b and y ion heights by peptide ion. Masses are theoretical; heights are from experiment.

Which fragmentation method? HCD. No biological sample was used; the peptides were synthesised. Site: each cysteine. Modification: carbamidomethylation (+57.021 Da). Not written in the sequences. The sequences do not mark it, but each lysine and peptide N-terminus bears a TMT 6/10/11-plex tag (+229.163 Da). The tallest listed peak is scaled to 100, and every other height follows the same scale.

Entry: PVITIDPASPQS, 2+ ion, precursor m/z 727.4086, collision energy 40
234.108 17 y2
327.223 2 b1
331.161 68 y3
418.193 5 y4
426.291 49 b2
539.375 49 b3
640.423 53 b4
753.507 16 b5
868.534 100 b6
965.587 6 b7
1036.624 8 b8
1123.656 2 b9

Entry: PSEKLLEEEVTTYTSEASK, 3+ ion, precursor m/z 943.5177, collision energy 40
376.276 84 y1
450.781 18 b4++
463.308 55 y2
507.323 18 b5++
534.345 52 y3
543.298 7 b3
563.865 23 b6++
628.387 37 b7++
663.387 22 y4
692.908 64 b8++
750.419 45 y5
757.429 100 b9++
806.964 31 b10++
851.467 46 y6
857.487 19 b11++
900.555 10 b4
1013.640 9 b5
1014.531 24 y7
1115.578 16 y8
1216.626 15 y9
1255.766 8 b7

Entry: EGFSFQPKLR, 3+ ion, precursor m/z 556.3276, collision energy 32
175.119 66 y1
288.203 5 y2
359.213 28 b1
371.760 22 y4++
416.234 8 b2
509.324 8 y6++
552.840 15 y7++
563.303 31 b3
626.374 7 y8++
650.335 100 b4
654.885 75 y9++
690.390 60 b8++
742.514 61 y4
746.932 99 b9++
797.403 57 b5
870.572 9 y5
925.462 39 b6

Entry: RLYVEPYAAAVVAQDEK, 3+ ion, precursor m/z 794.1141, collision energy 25
374.706 10 y4++
376.276 19 y1
410.224 8 y5++
445.768 8 b5++
459.758 11 y6++
494.295 3 b6++
505.318 32 y2
509.293 5 y7++
544.811 2 y8++
575.827 7 b7++
611.345 16 b8++
620.345 54 y3
646.864 30 b9++
682.382 80 b10++
731.916 88 b11++
748.404 63 y4
761.487 2 b4
781.451 59 b12++
816.969 31 b13++
819.441 100 y5
880.998 11 b14++
890.530 7 b5
918.509 63 y6
938.512 6 b15++
1003.033 2 b16++
1017.578 17 y7
1088.615 7 y8
1150.646 2 b7
1159.652 4 y9
1221.683 3 b8
1230.689 2 y10
1292.720 3 b9
1363.757 6 b10
1462.826 6 b11
1490.805 1 y12
1561.894 2 b12
1632.931 2 b13

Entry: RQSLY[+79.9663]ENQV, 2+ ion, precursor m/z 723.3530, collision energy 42
118.086 8 y1
357.727 86 b4++
386.271 38 b1
479.241 88 b5++
514.330 13 b2
543.763 59 b6++
600.784 100 b7++
601.362 11 b3
664.814 13 b8++
714.446 27 b4
957.476 10 b5
1086.518 12 b6
1200.561 19 b7

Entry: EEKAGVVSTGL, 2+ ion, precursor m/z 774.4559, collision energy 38
132.102 4 y1
189.123 12 y2
290.171 7 y3
359.213 11 b1
377.203 3 y4
476.271 1 y5
487.290 47 b5++
488.255 9 b2
536.824 100 b6++
586.358 72 b7++
629.874 44 b8++
680.398 13 b9++
708.909 12 b10++
845.513 3 b3
916.550 6 b4
973.572 7 b5
1060.656 2 y9
1072.640 8 b6
1171.709 4 b7
1189.699 2 y10
1258.741 2 b8

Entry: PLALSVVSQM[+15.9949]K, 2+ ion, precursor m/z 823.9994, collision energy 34
376.276 44 y1
440.307 67 b2
511.344 100 b3
523.311 11 y2
624.428 61 b4
651.370 6 y3
711.460 50 b5
738.402 22 y4
810.529 39 b6
837.470 17 y5
909.597 33 b7
936.539 6 y6
996.629 11 b8
1023.571 17 y7
1136.655 11 y8
1207.692 11 y9